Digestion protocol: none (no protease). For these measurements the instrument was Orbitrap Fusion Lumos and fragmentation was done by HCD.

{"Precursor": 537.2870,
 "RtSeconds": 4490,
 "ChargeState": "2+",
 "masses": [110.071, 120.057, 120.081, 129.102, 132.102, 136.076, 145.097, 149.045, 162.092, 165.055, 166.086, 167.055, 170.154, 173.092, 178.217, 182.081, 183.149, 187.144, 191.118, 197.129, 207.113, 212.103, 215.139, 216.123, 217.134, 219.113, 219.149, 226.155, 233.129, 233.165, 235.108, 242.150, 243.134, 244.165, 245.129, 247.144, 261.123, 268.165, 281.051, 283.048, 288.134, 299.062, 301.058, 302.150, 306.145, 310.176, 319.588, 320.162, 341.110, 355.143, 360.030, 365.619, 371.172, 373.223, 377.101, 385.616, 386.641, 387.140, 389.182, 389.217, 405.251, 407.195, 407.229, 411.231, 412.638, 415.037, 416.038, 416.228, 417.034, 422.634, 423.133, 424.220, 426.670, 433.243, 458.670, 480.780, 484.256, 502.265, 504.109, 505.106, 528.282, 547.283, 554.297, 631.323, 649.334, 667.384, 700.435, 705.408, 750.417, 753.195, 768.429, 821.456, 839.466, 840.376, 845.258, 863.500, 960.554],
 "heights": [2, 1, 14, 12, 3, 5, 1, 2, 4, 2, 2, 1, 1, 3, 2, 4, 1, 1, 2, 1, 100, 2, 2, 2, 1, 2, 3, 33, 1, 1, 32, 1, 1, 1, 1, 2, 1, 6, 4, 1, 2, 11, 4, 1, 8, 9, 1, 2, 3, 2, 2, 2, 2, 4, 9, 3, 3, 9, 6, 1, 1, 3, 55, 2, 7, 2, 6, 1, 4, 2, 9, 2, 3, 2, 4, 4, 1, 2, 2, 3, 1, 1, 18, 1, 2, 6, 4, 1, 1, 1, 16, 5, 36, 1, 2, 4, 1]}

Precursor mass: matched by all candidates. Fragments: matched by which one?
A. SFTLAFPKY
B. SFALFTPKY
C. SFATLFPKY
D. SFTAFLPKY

The answer is SFATLFPKY, option C. Matched ions (b and y): 6 for A, 7 for B, 10 for C and 7 for D.

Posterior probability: 0.99
Fragment annotation:
- 120.08: imm. F
- 136.08: imm. Y
- 145.10: internal AT-CO
- 173.09: internal AT
- 182.08: y1
- 187.14: internal TL-CO
- 191.12: internal FA-CO
- 197.13: internal TL-H2O
- 207.11: a2
- 215.14: internal TL
- 217.13: internal FP-CO
- 219.11: internal FA
- 226.16: internal PK
- 235.11: b2
- 245.13: internal FP
- 288.13: b3-H2O
- 302.15: internal FAT-H2O
- 306.15: b3
- 310.18: y2
- 320.16: internal FAT
- 373.22: internal FPK
- 389.18: b4-H2O
- 389.22: y3-H2O
- 407.20: b4
- 407.23: y3
- 411.23: y7-H2O^2
- 433.24: internal FATL
- 502.27: b5-H2O
- 528.28: parent-H2O^2
- 554.30: y4
- 649.33: b6-H2O
- 667.38: y5
- 750.42: y6-H2O
- 768.43: y6
- 821.46: y7-H2O
- 839.47: y7